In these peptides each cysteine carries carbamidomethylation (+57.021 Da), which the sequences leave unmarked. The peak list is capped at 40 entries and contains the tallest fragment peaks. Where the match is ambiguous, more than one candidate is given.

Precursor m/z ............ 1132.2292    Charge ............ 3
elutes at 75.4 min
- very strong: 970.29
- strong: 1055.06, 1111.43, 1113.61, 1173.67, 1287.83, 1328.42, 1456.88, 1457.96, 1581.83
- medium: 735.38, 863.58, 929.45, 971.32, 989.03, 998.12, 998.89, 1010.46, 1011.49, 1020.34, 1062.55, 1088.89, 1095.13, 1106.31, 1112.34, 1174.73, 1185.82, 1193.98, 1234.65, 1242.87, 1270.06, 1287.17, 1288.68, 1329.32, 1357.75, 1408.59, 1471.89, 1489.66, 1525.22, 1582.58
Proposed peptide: GLESIVSKLEEGDVPLEQAINYFQEGMALSK
ID confidence: 0.90
Molecular formula: C150H240N36O51S
Intensity explained: 64%
Cleavages seen: 15 of 30
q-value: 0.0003
Protein match: Exodeoxyribonuclease 7 small subunit (xseB, P54522)
Species: Bacillus subtilis
Peak identities: 970.29 (y17²⁺); 1456.88 (b14); 1287.83 (y11); 1457.96 (b14 iso1); 1113.61 (y30³⁺); 1173.67 (y10); 1055.06 (b20²⁺); 1010.46 (y9); 1288.68 (y11 iso1); 1011.49 (y9 iso1); 1357.75 (b13); 998.12 (b19²⁺); 1471.89 (y13); 1525.22 (b28²⁺); 1489.66 (b27²⁺); 735.38 (y7); 863.58 (y8); 1174.73 (y10 iso1); 1234.65 (y22²⁺); 1242.87 (b12); 1185.82 (b11)

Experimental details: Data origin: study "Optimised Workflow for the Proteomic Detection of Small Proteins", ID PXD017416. In terms of species, the sample is from Bacillus subtilis subsp. subtilis str. 168. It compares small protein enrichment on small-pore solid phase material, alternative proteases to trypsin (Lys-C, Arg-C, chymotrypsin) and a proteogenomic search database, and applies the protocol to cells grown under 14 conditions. Sample conditions: strain: 168 trp+; material: cells (intracellular proteins); extract: Arg-C digest; method: LTQ Orbitrap Elite, CID. The sample was digested using trypsin. Fragmentation technique: CID. Low-resolution MS/MS; allow 0.5 m/z on fragment masses.